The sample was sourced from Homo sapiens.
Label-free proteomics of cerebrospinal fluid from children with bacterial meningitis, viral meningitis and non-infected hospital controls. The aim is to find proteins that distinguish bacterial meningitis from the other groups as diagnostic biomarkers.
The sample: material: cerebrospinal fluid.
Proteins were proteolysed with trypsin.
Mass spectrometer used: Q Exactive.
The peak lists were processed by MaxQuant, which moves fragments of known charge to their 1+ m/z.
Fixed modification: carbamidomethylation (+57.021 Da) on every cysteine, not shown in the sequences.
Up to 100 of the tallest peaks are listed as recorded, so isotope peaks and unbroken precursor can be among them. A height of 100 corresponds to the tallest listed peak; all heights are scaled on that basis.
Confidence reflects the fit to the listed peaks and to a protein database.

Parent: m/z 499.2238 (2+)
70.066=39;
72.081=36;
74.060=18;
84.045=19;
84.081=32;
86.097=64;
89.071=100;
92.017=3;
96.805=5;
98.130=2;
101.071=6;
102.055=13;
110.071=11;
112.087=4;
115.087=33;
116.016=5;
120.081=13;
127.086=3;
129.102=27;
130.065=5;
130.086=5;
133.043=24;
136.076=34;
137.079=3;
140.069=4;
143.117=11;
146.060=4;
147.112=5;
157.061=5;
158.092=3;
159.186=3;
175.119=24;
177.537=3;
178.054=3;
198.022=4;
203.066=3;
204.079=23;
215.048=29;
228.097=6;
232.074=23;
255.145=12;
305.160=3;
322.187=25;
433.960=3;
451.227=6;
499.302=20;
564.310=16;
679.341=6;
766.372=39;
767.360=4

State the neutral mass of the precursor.
996.433 Da, i.e. (m/z − 1.00728) × 2.

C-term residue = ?
R, that is, arginine.

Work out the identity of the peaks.
175.119 (y1 +R), 322.187 (y2 +F), 451.227 (y3 +E), 564.310 (y4 +L), 679.341 (y5 +D), 766.372 (y6 +S), 232.074 (b2 +AC), 158.092 (y1-NH3), 305.160 (y2-NH3), 204.079 (a2), 84.045 (imm(E-H2O)), 86.097 (imm(L/I)), 102.055 (imm(E)), 112.087 (imm(R-NH3)), 120.081 (imm(F)), 133.043 (imm(C(cam)))

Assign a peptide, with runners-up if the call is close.
ACSDLEFR (almost certain)

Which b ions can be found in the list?
b2.

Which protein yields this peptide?
Testican-3 (SPOCK3, Q9BQ16), residues 200 to 207.

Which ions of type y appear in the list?
y1, y2, y3, y4, y5 and y6.

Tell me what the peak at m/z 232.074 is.
The ion b2 accounts for m/z 232.074: the first 2 residues (AC), charge 1+.